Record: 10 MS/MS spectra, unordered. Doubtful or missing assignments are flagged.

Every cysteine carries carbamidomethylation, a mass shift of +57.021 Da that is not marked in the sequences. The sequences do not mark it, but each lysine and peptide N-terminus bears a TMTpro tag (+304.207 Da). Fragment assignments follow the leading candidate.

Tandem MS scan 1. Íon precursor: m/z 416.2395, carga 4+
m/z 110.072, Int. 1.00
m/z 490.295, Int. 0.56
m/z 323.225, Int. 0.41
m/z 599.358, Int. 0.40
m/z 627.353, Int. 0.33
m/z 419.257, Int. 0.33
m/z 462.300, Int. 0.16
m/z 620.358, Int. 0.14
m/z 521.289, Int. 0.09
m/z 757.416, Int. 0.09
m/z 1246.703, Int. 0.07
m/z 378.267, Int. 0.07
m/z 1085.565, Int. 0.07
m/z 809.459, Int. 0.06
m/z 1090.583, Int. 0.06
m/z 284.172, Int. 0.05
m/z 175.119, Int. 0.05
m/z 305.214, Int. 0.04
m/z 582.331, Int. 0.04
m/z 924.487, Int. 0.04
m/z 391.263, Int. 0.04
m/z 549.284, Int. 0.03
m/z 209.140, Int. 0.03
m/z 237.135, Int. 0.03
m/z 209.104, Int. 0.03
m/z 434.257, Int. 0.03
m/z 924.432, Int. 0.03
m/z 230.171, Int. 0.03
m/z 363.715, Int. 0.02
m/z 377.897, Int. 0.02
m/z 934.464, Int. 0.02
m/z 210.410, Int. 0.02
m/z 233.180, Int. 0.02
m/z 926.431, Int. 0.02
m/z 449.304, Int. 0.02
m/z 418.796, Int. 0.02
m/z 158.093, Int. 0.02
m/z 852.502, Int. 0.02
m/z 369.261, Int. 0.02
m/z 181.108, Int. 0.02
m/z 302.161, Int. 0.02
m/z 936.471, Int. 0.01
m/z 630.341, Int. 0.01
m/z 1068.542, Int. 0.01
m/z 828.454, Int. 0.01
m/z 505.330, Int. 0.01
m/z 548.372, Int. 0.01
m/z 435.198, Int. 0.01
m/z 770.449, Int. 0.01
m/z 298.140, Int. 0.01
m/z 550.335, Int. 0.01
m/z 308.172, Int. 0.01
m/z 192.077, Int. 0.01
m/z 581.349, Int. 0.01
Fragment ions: none
Candidate: unknown
Precursor neutral mass: 1660.929 Da

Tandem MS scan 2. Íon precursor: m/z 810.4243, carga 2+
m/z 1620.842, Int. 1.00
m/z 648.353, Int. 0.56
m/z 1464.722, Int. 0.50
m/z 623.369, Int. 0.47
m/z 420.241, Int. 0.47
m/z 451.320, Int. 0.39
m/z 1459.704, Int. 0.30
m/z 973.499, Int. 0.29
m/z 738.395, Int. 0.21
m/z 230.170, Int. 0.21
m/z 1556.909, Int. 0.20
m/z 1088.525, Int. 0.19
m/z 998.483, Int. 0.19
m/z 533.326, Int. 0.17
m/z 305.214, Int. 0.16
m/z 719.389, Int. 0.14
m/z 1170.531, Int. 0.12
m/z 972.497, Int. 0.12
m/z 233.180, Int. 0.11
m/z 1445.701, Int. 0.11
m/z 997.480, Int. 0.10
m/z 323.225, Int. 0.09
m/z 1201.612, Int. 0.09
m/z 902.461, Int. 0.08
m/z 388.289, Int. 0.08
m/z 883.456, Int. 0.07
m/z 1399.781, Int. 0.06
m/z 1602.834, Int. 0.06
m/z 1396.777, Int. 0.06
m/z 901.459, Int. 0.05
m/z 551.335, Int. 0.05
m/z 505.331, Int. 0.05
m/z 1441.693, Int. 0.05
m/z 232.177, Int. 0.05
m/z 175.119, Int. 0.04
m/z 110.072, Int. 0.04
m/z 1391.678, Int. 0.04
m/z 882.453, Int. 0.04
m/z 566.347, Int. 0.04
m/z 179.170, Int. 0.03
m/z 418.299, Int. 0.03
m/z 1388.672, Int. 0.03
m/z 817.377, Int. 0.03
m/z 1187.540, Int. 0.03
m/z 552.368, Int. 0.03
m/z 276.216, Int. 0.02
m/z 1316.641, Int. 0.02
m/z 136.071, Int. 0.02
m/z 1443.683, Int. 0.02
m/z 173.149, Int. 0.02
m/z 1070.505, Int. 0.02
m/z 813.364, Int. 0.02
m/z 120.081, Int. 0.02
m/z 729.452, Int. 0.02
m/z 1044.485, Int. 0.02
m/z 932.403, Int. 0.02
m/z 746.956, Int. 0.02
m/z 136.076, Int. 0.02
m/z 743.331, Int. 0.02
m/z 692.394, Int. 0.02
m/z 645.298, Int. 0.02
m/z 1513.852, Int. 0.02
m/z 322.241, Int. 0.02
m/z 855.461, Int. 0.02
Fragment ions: none
Candidate: unassigned
Precursor neutral mass: 1618.834 Da

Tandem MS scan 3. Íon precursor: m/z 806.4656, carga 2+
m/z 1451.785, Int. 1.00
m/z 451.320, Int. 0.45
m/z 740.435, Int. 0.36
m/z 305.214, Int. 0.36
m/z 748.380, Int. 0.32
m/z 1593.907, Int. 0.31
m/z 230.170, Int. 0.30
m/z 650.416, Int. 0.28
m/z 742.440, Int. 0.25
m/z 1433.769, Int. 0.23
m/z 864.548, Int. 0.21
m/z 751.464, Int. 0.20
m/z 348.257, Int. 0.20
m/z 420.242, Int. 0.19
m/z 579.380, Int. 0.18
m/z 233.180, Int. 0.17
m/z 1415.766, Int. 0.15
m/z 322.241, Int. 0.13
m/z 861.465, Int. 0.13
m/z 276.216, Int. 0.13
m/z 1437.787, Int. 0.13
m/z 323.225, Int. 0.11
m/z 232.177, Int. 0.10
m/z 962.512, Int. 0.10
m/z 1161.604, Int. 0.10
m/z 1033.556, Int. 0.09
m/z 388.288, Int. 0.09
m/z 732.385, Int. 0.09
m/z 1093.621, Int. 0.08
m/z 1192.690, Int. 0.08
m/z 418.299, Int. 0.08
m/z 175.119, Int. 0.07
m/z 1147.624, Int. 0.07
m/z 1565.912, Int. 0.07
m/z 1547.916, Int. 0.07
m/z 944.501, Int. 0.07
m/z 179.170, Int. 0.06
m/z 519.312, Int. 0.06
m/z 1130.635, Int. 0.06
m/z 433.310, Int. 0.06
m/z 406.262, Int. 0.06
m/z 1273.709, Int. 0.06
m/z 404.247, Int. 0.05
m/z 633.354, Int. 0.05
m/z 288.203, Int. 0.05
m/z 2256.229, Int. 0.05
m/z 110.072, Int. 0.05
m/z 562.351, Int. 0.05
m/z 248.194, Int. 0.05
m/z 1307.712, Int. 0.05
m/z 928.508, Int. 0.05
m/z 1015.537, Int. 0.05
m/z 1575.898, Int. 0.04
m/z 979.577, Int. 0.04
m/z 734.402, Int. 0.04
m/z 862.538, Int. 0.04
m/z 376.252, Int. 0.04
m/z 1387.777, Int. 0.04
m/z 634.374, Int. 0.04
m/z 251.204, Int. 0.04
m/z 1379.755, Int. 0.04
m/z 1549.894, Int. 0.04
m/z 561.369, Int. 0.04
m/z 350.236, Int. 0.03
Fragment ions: none
Candidate: no peptide assigned
Precursor neutral mass: 1610.917 Da

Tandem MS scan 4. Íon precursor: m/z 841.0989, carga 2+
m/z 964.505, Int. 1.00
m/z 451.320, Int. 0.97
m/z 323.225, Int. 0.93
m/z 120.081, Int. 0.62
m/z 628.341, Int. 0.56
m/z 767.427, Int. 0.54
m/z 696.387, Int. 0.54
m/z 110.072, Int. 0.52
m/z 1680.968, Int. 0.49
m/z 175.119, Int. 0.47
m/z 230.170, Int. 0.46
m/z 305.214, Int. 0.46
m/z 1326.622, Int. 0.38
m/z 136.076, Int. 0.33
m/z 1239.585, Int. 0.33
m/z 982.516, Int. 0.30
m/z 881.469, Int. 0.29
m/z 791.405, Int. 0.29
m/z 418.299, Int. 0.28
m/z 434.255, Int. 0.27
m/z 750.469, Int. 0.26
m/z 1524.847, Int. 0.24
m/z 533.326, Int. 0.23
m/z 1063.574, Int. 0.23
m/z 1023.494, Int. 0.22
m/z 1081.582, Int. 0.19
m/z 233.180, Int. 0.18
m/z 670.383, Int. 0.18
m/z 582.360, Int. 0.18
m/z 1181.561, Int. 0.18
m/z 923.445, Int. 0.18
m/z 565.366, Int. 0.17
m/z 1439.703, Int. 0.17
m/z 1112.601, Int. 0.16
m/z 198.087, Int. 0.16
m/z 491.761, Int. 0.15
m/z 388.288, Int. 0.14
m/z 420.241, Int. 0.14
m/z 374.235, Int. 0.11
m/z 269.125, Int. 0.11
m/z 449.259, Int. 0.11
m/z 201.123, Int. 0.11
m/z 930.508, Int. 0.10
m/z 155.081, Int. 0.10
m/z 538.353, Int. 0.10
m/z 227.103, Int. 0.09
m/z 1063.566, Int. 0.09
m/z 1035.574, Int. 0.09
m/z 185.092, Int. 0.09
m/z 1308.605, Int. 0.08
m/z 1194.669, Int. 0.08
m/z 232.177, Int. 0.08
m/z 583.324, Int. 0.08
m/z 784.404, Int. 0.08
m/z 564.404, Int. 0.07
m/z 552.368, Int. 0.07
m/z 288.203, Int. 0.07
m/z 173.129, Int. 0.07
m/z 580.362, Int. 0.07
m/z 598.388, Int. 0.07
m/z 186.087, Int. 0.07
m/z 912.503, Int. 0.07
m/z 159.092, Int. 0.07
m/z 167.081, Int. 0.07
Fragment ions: none
Candidate: unassigned
Precursor neutral mass: 1680.183 Da

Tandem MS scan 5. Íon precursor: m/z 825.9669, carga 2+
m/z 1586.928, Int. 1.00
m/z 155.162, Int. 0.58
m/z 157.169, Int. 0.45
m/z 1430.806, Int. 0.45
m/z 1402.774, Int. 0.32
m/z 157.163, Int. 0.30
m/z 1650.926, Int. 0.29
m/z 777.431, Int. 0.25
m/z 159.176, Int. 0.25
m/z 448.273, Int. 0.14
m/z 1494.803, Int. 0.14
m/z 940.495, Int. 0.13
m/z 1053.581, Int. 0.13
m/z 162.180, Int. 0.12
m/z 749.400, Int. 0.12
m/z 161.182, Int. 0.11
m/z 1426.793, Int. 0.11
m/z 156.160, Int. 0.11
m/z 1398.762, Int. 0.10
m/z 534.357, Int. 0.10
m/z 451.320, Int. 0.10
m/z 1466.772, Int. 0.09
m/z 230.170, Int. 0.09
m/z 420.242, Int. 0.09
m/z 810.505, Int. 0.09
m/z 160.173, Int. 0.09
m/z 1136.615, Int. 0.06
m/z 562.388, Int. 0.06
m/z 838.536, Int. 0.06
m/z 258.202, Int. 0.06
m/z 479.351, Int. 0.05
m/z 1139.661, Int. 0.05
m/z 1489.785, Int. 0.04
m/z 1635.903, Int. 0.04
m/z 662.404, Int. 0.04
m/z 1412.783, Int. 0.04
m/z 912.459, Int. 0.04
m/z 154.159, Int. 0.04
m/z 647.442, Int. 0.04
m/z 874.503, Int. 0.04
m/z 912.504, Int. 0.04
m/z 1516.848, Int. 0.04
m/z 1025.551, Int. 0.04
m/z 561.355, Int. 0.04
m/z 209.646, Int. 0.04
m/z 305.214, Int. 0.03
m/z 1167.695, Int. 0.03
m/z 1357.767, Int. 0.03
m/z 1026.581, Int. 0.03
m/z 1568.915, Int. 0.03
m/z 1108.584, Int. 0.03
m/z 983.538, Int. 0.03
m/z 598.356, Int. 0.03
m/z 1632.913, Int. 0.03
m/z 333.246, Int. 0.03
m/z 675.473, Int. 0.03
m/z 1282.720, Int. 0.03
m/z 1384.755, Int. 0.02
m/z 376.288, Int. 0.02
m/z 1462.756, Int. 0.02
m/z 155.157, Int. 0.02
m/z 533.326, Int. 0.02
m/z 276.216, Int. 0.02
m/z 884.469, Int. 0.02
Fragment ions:
m/z 451.320: y1 +K
m/z 598.356: y2 +M(ox)
m/z 874.503: y4 +YI
m/z 777.431: b4
m/z 940.495: b5 +Y
m/z 1053.581: b6 +I
m/z 534.357: y2-CH4SO
m/z 647.442: y3-CH4SO
m/z 810.505: y4-CH4SO
m/z 1136.615: b7-CH4SO
m/z 912.504: a5
m/z 1650.926: precursor
m/z 305.214: intact tag
Candidate: EITEYIM(ox)K 0.45; something else 0.55
Precursor neutral mass: 1649.919 Da

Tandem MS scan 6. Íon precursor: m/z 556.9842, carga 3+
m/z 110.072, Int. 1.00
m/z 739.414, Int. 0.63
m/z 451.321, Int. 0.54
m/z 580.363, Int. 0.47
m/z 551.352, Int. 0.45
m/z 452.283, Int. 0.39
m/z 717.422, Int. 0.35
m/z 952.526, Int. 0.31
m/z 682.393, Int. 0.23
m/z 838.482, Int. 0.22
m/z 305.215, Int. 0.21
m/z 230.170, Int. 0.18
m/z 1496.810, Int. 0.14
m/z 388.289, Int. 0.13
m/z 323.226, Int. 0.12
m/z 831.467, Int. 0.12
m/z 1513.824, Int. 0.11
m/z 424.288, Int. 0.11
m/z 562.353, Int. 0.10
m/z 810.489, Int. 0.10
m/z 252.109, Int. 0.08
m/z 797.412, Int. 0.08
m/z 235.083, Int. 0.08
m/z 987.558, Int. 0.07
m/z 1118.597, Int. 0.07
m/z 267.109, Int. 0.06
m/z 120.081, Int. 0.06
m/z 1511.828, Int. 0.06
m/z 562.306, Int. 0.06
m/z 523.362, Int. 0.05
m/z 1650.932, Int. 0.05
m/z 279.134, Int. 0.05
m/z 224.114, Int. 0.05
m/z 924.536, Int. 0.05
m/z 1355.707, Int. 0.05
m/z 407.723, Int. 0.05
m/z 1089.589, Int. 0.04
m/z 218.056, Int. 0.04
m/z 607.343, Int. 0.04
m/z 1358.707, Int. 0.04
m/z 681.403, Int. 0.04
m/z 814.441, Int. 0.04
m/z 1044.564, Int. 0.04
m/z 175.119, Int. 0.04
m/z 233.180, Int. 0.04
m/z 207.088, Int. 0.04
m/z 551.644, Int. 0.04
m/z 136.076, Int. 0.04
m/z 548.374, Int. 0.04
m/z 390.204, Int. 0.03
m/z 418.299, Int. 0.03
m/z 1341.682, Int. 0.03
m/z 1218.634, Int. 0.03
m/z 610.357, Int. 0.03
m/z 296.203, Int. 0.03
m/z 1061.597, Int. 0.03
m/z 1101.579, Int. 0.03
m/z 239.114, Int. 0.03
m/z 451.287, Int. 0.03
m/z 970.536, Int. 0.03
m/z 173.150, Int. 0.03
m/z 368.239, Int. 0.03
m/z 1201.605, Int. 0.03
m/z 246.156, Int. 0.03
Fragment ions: none
Candidate: not identified
Precursor neutral mass: 1667.931 Da

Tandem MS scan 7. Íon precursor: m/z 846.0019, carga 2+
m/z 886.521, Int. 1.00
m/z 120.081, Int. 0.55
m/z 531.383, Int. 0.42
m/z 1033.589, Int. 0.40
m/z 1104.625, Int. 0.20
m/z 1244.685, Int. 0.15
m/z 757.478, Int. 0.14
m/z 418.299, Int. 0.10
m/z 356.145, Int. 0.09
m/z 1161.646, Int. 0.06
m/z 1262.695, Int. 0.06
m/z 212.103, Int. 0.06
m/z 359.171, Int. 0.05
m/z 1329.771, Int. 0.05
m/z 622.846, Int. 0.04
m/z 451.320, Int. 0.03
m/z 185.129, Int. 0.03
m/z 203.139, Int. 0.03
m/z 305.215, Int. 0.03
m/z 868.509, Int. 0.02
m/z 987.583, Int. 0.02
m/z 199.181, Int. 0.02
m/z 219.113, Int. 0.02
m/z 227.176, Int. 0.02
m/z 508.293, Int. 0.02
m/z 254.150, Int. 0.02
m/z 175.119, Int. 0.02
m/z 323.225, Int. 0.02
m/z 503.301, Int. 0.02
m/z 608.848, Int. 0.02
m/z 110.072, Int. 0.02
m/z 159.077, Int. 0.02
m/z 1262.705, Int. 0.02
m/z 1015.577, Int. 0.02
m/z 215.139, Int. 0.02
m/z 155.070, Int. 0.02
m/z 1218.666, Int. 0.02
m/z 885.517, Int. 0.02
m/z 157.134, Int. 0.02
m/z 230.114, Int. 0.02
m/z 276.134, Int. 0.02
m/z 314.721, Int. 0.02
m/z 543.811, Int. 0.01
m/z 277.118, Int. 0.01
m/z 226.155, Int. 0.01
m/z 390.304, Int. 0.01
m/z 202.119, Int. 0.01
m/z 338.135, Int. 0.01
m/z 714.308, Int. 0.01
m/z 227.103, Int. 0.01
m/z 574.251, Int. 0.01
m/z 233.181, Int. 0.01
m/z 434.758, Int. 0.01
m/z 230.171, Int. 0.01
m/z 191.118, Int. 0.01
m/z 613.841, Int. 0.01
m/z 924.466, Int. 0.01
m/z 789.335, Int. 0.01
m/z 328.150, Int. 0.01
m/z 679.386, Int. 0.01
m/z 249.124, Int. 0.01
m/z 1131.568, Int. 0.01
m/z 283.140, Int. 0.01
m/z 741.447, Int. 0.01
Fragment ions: none
Candidate: no reliable match
Precursor neutral mass: 1689.989 Da

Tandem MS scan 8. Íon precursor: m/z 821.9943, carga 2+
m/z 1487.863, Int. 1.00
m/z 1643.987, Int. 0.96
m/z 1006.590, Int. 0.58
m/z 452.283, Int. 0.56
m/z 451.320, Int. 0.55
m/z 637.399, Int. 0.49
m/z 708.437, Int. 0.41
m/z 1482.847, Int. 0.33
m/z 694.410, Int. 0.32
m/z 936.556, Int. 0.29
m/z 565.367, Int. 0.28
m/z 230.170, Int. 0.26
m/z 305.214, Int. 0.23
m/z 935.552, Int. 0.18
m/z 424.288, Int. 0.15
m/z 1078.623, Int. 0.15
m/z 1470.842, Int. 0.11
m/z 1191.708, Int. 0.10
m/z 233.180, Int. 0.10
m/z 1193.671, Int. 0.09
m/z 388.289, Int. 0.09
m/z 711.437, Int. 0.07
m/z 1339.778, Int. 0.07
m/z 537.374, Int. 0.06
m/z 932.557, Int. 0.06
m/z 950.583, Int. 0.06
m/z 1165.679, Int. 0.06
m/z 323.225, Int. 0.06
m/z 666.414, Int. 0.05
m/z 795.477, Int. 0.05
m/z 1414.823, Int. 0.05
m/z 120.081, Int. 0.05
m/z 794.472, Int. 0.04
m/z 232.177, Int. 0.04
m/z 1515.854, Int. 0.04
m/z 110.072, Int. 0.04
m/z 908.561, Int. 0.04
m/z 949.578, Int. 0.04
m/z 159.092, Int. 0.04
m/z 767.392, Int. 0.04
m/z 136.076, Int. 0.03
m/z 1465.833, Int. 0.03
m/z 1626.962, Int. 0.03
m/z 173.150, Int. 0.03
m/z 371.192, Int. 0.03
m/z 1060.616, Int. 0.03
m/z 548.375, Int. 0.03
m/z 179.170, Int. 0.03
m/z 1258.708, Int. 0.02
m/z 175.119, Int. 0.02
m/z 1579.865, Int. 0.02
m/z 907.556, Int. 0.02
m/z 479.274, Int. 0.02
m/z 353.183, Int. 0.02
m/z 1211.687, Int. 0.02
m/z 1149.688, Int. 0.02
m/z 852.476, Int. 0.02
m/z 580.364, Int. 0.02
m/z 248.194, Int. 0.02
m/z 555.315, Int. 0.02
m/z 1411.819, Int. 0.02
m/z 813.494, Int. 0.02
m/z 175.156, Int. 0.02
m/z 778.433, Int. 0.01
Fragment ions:
m/z 451.320: y1 +K
m/z 949.578: y5
m/z 1191.708: y7 +IE
m/z 452.283: b1 +F
m/z 565.367: b2 +I
m/z 694.410: b3 +E
m/z 1078.623: b6 +ERV
m/z 932.557: y5-NH3
m/z 1060.616: b6-H2O
m/z 424.288: a1
m/z 537.374: a2
m/z 666.414: a3
m/z 120.081: imm. F
m/z 305.214: intact tag
Candidate: FIEERVNK 0.60; something else 0.40
Precursor neutral mass: 1641.974 Da

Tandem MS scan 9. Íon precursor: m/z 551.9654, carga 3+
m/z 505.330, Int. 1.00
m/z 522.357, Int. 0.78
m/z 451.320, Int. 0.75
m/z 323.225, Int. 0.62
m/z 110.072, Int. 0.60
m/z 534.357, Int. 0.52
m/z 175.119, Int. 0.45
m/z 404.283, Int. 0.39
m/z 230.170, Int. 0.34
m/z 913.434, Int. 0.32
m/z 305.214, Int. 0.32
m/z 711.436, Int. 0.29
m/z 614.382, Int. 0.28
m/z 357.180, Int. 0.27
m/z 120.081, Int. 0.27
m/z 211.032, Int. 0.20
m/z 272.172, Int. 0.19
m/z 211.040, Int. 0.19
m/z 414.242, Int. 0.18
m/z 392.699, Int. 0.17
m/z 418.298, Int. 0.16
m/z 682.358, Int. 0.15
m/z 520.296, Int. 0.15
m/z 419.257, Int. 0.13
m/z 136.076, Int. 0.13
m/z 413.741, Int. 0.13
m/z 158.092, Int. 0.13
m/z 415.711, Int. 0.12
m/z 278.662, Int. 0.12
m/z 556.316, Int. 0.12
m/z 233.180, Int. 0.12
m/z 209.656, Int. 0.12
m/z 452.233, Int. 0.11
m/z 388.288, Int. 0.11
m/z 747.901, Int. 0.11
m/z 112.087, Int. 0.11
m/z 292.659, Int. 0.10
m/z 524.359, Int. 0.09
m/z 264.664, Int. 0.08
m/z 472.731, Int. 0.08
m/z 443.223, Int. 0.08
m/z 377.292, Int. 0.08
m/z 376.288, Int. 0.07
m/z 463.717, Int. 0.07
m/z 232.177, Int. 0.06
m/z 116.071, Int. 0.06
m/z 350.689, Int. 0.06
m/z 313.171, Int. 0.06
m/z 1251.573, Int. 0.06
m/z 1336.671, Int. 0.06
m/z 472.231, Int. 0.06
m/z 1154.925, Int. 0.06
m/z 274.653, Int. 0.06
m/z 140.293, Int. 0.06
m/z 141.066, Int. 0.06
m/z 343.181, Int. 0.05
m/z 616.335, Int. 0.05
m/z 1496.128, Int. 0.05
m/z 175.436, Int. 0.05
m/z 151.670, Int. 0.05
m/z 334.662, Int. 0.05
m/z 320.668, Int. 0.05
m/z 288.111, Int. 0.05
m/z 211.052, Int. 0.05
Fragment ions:
m/z 451.320: y1 +K
m/z 614.382: y2 +Y
m/z 711.436: y3 +P
m/z 419.257: b1 +N
m/z 556.316: b2 +H
m/z 278.662: b2(2+)
m/z 350.689: b4(2+) +SG
m/z 472.231: b6(2+) +EN
m/z 313.171: b3-H2O(2+)
m/z 682.358: b4-H2O
m/z 463.717: b6-NH3(2+)
m/z 110.072: imm. H
m/z 136.076: imm. Y
m/z 305.214: intact tag
Candidate: NHSGENPYK 0.80; something else 0.20
Precursor neutral mass: 1652.874 Da

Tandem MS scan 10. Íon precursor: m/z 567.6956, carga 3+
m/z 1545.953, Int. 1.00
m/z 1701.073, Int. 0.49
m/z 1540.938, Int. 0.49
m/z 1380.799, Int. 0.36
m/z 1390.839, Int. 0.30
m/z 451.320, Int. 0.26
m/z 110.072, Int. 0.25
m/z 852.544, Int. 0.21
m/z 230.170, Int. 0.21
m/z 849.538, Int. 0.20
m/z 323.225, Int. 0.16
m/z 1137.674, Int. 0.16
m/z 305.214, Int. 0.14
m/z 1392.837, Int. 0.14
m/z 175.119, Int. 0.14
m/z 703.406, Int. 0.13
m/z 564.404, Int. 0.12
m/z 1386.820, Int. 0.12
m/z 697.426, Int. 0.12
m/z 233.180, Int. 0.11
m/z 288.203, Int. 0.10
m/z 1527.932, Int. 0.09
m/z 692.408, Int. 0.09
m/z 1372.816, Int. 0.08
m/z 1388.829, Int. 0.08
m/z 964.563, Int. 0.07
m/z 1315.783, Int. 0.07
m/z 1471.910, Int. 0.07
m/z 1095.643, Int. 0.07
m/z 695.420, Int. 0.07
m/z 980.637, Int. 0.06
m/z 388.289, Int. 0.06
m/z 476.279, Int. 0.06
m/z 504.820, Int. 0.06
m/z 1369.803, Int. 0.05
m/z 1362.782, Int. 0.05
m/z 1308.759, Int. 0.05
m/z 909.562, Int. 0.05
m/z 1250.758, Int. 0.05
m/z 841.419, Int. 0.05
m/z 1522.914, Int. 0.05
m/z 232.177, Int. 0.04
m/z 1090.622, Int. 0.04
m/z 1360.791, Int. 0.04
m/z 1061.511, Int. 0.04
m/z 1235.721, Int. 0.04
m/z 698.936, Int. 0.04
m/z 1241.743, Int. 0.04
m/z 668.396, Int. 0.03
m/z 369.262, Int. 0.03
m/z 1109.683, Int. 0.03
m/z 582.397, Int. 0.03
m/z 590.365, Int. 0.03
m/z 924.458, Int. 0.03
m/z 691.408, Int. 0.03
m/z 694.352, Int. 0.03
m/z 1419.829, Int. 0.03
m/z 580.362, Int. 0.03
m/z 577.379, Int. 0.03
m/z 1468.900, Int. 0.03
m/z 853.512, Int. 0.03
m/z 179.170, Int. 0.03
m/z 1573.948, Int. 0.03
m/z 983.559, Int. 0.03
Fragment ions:
m/z 451.320: y1 +K
m/z 564.404: y2 +L
m/z 849.538: y5 +GVE
m/z 964.563: y6 +D
m/z 369.262: b1(2+) +K
m/z 852.544: b2 +D
m/z 909.562: b3 +G
m/z 504.820: b4(2+) +V
m/z 1137.674: b5 +E
m/z 1250.758: b6 +L
m/z 1109.683: a5
m/z 1701.073: precursor
m/z 305.214: intact tag
Candidate: KDGVELK 0.45; KDGVEIK 0.45
Precursor neutral mass: 1700.065 Da

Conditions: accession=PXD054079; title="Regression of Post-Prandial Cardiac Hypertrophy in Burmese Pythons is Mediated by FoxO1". The sample was prepared from Python bivittatus. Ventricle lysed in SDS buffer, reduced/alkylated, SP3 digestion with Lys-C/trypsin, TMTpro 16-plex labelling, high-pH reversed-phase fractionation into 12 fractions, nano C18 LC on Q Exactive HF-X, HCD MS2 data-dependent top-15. Proteins were subjected to digestion with trypsin. Run on Q Exactive HF-X. Fragments with a clear isotope pattern were recalculated as singly charged ions.